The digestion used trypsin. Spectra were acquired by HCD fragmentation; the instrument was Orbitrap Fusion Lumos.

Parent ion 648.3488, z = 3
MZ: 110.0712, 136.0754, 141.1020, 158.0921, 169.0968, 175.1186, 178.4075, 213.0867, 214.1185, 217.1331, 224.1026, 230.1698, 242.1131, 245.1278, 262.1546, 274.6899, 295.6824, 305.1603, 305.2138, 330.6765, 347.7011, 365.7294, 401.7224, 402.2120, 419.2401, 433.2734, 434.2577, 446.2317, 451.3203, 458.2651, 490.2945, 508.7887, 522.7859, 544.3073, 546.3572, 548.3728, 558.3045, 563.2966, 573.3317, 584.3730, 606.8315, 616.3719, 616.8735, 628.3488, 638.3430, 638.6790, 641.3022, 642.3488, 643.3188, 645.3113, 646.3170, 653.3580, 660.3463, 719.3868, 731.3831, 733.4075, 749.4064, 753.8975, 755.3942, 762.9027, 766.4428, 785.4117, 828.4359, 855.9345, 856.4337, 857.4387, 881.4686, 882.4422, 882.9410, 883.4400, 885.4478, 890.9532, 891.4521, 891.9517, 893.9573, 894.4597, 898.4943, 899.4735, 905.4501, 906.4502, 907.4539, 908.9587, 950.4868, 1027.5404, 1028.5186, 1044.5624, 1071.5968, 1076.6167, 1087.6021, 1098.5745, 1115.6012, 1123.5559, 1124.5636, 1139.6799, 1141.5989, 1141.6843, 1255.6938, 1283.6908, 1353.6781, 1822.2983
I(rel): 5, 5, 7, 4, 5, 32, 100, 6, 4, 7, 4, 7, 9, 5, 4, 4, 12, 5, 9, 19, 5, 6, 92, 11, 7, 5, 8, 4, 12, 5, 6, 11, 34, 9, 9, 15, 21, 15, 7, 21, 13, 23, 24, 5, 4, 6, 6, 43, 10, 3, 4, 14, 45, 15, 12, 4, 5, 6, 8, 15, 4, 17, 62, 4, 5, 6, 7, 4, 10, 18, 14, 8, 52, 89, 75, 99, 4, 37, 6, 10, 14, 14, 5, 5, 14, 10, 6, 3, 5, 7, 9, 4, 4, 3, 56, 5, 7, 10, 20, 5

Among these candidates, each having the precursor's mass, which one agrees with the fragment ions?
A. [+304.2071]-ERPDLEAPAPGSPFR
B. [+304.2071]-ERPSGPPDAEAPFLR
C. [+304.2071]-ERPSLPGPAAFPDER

Pick A, [+304.2071]-ERPDLEAPAPGSPFR.

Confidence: 99%
Assignments:
- 401.7224: b(4)^2
- 828.4359: y(8)
- 1141.5989: y(11)
- 660.3463: y(6)
- 642.3488: b(9)^2
- 899.4735: y(9)
- 522.7859: b(6)^2
- 175.1186: y(1)
- 558.3045: b(7)^2
- 1353.6781: y(13)
- 330.6765: y(6)^2
- 785.4117: b(4)-17
- 563.2966: y(5)
- 719.3868: b(11)^2
- 762.9027: b(12)^2
- 1028.5186: y(10)
- 606.8315: b(8)^2
- 295.6824: b(2)^2
- 731.3831: y(7)
- 402.2120: y(3)-17
- 1283.6908: b(9)
- 643.3188: y(6)-17
- 1044.5624: b(6)
- 305.2138: tag ion
- 242.1131: int PGS
- 1115.6012: b(7)
- 434.2577: b(1)
- 755.3942: y(14)^2
- 419.2401: y(3)
- 573.3317: b(2)-17
- 881.4686: y(9)-18
- 1098.5745: b(7)-17
- 1255.6938: a(9)
- 141.1020: int AP-28
- 753.8975: b(12)-18^2
- 213.0867: int PD
- 305.1603: y(2)-17
- 245.1278: y(4)-17^2
- 458.2651: b(5)^2
- 1027.5404: b(6)-17
- 169.0968: int AP
- 1087.6021: a(7)
- 224.1026: int PGS-18
- 898.4943: b(5)-17
- 1124.5636: y(11)-17
- 158.0921: y(1)-17
- 882.4422: y(9)-17